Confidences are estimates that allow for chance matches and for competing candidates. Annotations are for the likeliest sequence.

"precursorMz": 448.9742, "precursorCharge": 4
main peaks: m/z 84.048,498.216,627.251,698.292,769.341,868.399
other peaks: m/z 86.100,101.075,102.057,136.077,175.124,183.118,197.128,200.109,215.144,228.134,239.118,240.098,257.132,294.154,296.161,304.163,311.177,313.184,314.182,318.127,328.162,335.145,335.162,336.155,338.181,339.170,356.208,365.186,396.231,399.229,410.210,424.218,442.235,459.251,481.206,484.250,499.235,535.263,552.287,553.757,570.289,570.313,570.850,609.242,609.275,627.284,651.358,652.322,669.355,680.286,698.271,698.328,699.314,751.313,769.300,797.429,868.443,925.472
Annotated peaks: 335.15 -> y_2; 498.22 -> y_3; 627.25 -> y_4; 698.29 -> y_5; 769.34 -> y_6; 868.40 -> y_7; 442.24 -> b_4; 570.29 -> b_5; 669.36 -> b_6; 797.43 -> b_7; 925.47 -> b_8; 318.13 -> y_2-NH3; 609.24 -> y_4-H2O; 680.29 -> y_5-H2O; 751.31 -> y_6-H2O; 553.76 -> y_9-H2O^2; 296.16 -> b_3-H2O; 424.22 -> b_4-H2O; 552.29 -> b_5-H2O; 651.36 -> b_6-H2O; 652.32 -> b_6-NH3; 102.06 -> a_1; 228.13 -> int(QV); 328.16 -> int(AQQ); 484.25 -> int(QQVQ); 136.08 -> Y immonium
Suggested sequence: ELAQQVQQVAAEYC[+57.0215]R 0.99
Modified residues: carbamidomethylation on C14
Chemical formula: C75H121N23O26S
Monoisotopic mass: 1791.8574 Da
Precursor error: +5.7 ppm
Explained intensity: 56%
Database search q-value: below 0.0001
Protein match: Probable ATP-dependent RNA helicase DDX5 (DDX5, P17844)
Position in protein: 178-192

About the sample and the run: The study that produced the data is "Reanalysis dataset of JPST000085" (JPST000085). Sample species: Homo sapiens. Conditions of this sample: strain: 585A1 induced pluripotent stem cell line; material: cells. Proteins were cut into peptides with trypsin. Instrument: TripleTOF 5600.